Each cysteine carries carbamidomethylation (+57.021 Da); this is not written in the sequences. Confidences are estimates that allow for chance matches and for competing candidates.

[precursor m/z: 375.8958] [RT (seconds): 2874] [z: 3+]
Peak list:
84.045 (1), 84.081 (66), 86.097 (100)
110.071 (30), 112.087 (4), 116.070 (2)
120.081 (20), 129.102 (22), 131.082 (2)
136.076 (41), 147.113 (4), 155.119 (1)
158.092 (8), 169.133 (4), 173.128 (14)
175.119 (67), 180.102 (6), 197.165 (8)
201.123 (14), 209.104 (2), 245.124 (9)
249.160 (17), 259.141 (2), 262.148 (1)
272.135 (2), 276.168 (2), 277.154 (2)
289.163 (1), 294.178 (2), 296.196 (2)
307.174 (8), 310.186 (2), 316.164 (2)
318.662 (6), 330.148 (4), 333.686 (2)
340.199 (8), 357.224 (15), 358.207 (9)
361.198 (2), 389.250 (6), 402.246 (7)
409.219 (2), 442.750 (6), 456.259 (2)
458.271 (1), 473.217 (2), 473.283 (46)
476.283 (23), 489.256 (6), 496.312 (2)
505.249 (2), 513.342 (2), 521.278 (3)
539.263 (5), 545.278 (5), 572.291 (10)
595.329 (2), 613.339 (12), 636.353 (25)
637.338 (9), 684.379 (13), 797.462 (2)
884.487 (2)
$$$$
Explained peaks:
- 175.12: y1+ +R
- 276.17: y2+ +T
- 389.25: y3+ +L
- 476.28: y4+ +S
- 613.34: y5+ +H
- 307.17: y5++
- 684.38: y6+ +A
- 797.46: y7+ +L
- 884.49: y8+ +S
- 442.75: y8++
- 513.34: b5+
- 158.09: y1-NH3+
- 259.14: y2-NH3+
- 458.27: y4-H2O+
- 595.33: y5-H2O+
- 333.69: y6-H2O++
- 496.31: b5-NH3+
- 173.13: int IS-CO
- 201.12: int IS
- 209.10: int AH
- 409.22: int SLAH
- 84.08: K-NH3 immonium
- 86.10: L/I immonium
- 110.07: H immonium
- 112.09: R-NH3 immonium
Proposed peptide: KISLAHSLTR (very strong)
Modified residues: none | Precursor error: -0.9 ppm | Matched intensity: 55% | Cleavages seen: 8 of 9 | Observed mass: 1124.666 Da | Residues the ladder does not order: K1-I2

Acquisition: The peptides come from proteins digested with trypsin. MS/MS acquired on Q Exactive Plus.